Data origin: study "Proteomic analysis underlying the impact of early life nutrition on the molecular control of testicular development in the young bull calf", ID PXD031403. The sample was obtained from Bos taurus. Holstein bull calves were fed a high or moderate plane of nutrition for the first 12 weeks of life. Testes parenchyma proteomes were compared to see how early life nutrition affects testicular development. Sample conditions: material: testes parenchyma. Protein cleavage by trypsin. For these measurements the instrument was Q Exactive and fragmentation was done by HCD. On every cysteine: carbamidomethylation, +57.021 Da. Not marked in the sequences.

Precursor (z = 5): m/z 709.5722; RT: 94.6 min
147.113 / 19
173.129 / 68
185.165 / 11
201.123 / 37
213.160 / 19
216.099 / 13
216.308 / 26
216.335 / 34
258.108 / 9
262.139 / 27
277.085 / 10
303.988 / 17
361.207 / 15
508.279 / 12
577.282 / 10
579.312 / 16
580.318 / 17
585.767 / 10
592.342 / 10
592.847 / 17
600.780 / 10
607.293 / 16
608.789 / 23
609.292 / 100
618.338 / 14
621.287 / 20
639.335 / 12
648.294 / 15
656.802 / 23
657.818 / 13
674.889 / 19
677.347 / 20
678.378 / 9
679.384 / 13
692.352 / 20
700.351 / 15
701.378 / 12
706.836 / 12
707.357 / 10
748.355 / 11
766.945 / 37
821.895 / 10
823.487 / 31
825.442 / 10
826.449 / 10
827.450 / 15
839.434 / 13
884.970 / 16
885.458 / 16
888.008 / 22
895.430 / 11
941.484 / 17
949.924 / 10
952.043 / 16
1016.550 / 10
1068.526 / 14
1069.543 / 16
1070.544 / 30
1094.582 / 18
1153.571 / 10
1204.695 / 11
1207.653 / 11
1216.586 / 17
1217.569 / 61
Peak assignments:
mz,ion
618.34,y(10)++
674.89,y(11)++
766.95,y(13)++
823.49,y(14)++
888.01,y(15)++
592.34,y(15)+++
952.04,y(16)++
1016.55,y(17)++
585.77,b(12)++
621.29,b(13)++
656.80,b(14)++
949.92,b(19)++
1207.65,y(22)-NH3++
648.29,b(14)-NH3++
748.36,b(16)-NH3++
258.11,AAD internal
First choice: QAPHHAADDGIGAAVTEQELLALDTIRPEHVLR
Confidence: probable
PTMs: none | Molecular formula: C153H247N47O50 | Theoretical neutral mass: 3542.8230 Da | Precursor error: +0.5 ppm | Intensity explained: 22% | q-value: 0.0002 | Taxon: Bos taurus
Another precursor seems to contribute: TVM(ox)ENFVAFVDK, charge 2, m/z 708.35; its peaks: y(1) 147.11, b(2) 201.12, y(2) 262.14, y(3) 361.21, y(5) 579.31, y(6) 678.38, y(7) 825.44, y(9) 1068.53